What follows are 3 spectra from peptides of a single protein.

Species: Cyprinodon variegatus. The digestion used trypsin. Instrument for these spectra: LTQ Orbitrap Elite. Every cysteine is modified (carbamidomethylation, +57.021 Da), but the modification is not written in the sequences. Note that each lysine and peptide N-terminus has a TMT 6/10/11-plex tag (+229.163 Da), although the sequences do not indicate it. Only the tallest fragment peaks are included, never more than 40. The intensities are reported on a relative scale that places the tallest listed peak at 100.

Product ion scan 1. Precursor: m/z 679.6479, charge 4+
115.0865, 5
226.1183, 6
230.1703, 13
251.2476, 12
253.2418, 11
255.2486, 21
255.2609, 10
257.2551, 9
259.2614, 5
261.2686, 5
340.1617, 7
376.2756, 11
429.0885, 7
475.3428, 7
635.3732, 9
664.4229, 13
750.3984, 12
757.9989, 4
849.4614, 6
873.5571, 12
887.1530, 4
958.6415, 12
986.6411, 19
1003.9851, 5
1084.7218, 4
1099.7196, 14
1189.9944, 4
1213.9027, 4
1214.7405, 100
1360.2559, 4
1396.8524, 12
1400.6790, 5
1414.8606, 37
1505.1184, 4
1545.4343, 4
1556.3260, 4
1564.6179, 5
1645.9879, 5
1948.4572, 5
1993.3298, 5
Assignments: 226.1183 (int(PQ)) | 230.1703 (tag ion) | 340.1617 (int(PQN)) | 376.2756 (y1) | 475.3428 (y2) | 635.3732 (y3) | 664.4229 (b8^2) | 750.3984 (y4) | 849.4614 (y5) | 873.5571 (b4) | 958.6415 (a5) | 986.6411 (b5) | 1099.7196 (b6) | 1214.7405 (b7) | 1396.8524 (b9-H2O) | 1414.8606 (b9)
Proposed peptide: KTGQLIDLSPQNLVDCVK
Match probability: 0.99

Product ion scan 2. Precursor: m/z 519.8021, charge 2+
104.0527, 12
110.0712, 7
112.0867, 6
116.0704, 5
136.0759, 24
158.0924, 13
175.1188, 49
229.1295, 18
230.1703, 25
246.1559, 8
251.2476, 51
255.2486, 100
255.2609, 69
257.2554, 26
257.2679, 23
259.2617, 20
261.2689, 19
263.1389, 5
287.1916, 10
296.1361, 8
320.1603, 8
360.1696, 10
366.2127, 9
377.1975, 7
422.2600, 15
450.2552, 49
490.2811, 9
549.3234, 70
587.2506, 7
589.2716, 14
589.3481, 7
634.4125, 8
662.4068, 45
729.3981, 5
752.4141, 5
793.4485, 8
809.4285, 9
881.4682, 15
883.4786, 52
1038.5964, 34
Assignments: 104.0527 (imm M) | 112.0867 (imm R-NH3) | 136.0759 (imm Y) | 158.0924 (y1-NH3) | 175.1188 (y1) | 229.1295 (y2-NH3) | 230.1703 (tag ion) | 246.1559 (y2) | 263.1389 (int(YV)) | 287.1916 (b1) | 360.1696 (y3-NH3) | 377.1975 (y3) | 422.2600 (a2) | 450.2552 (b2) | 490.2811 (y4) | 549.3234 (b3) | 589.3481 (y5) | 634.4125 (a4) | 662.4068 (b4) | 752.4141 (y6) | 793.4485 (b5) | 1038.5964 (p)
Proposed peptide: GYVLMAR
Match probability: 0.99

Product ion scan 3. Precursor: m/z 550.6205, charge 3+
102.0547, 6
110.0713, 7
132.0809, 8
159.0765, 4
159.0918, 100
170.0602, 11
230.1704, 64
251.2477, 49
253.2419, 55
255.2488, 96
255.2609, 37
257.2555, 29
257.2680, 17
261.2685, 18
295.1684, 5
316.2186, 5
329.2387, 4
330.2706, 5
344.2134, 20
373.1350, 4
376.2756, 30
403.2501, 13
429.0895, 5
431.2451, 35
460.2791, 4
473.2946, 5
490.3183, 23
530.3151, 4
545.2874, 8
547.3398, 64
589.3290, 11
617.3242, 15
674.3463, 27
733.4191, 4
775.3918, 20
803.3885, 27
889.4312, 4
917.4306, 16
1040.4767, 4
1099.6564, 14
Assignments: 102.0547 (imm E) | 159.0918 (imm W) | 230.1704 (tag ion) | 316.2186 (a1) | 344.2134 (b1) | 376.2756 (y1) | 403.2501 (a2) | 431.2451 (b2) | 473.2946 (y2-NH3) | 490.3183 (y2) | 530.3151 (y3-NH3) | 547.3398 (y3) | 589.3290 (a3) | 617.3242 (b3) | 674.3463 (b4) | 733.4191 (y4) | 775.3918 (a5) | 803.3885 (b5) | 889.4312 (a6) | 917.4306 (b6)
Proposed peptide: NSWGENWGNK
Match probability: 0.99

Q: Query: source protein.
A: Cathepsin K (A0A3Q2DBK8).

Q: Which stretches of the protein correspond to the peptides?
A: KTGQLIDLSPQNLVDCVK (159-176), NSWGENWGNK (301-310), GYVLMAR (311-317).

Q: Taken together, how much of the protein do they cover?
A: Out of 334 residues, 35; that is 10%.